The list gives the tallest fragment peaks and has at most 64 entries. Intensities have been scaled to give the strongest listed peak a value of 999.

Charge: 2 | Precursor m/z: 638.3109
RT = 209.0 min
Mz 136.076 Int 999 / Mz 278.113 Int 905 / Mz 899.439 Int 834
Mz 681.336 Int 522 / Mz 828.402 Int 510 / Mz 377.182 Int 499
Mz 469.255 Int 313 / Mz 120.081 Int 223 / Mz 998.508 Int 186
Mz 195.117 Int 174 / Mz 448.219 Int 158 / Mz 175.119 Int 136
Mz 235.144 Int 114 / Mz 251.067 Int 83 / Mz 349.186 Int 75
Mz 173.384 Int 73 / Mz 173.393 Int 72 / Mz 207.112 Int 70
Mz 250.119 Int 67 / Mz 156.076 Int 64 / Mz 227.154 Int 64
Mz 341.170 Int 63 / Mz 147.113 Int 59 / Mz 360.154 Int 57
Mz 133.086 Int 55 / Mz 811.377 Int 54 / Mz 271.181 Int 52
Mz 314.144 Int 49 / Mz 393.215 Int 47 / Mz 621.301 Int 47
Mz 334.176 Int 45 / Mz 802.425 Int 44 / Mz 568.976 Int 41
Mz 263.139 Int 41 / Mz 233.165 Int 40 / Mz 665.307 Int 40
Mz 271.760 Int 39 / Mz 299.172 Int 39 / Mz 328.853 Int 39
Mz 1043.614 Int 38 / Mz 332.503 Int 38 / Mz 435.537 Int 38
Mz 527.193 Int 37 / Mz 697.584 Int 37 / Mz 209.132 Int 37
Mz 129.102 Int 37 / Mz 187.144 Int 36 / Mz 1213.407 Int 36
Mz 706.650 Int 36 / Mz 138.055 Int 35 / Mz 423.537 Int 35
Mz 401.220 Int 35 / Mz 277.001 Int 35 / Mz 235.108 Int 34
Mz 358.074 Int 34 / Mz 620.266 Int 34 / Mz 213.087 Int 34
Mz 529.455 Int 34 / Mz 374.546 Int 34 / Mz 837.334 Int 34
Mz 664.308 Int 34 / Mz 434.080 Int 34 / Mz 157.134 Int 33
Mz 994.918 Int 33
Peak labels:
175.119: y1
469.255: y3
681.336: y5
341.170: y5^2+
828.402: y6
899.439: y7
998.508: y8
278.113: b2
377.182: b3
448.219: b4
664.308: y5-NH3
811.377: y6-NH3
250.119: a2
349.186: a3
213.087: int PD
235.144: int YV-CO
263.139: int YV
334.176: int YVA
360.154: int FPD
120.081: immonium F
136.076: immonium Y
Top candidate: [+43.0058]-AYVAFPDFFR - 0.85
Modifications: carbamylation on the N-terminus
Elemental formula: C63H82N14O15
Precursor mass error: -0.9 ppm
Share of listed intensity explained: 75%
Backbone bonds with an ion: 6 of 9
Precursor neutral mass: 1274.607 Da

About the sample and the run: Sample conditions: organism: human gut microbiota; material: fecal microbes (stool). Proteolytic enzyme: trypsin. MS/MS on Orbitrap Fusion, fragmentation by HCD.